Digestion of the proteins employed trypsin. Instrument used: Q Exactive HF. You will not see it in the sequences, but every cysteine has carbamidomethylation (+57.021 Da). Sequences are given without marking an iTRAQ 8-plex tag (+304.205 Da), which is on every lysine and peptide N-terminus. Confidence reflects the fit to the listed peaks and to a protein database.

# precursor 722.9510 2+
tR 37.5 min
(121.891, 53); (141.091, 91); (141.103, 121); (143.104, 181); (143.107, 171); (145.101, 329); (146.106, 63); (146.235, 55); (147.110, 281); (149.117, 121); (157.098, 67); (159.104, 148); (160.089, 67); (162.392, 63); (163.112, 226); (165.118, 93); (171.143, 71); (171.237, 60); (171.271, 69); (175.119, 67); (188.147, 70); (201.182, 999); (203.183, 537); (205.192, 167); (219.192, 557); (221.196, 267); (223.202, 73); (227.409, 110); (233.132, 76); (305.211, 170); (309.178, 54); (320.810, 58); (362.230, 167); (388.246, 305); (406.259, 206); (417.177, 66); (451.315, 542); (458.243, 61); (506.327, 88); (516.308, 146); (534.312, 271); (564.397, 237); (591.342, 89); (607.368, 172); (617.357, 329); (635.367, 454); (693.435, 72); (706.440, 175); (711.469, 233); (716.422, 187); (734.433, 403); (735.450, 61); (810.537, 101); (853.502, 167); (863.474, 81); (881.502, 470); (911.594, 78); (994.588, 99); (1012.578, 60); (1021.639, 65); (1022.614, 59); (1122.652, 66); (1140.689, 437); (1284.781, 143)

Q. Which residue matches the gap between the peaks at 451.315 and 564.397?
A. The step is 113.082; leucine or isoleucine (L/I) has residue mass 113.084 and matches it.

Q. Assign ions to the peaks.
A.
305.211	intact tag
406.259	b1
451.315	y1
506.327	a2
516.308	b2-H2O
534.312	b2
564.397	y2
607.368	a3
617.357	b3-H2O
635.367	b3
706.440	a4
711.469	y3
716.422	b4-H2O
734.433	b4
810.537	y4
853.502	a5
881.502	b5
911.594	y5
994.588	b6
1021.639	y6-H2O
1022.614	y6-NH3

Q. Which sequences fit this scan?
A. TQTVFLK (confidence 99%)

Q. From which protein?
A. C2 domain-containing protein (A0A8C2SFQ5), residues 793 to 799 (shared; other genes: 6).

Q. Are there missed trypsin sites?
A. None.

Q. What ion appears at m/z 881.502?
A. m/z 881.502 corresponds to b5, i.e. the first 5 residues (TQTVF), charge 1+.

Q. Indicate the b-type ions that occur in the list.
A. b1, b2, b3, b4, b5 and b6.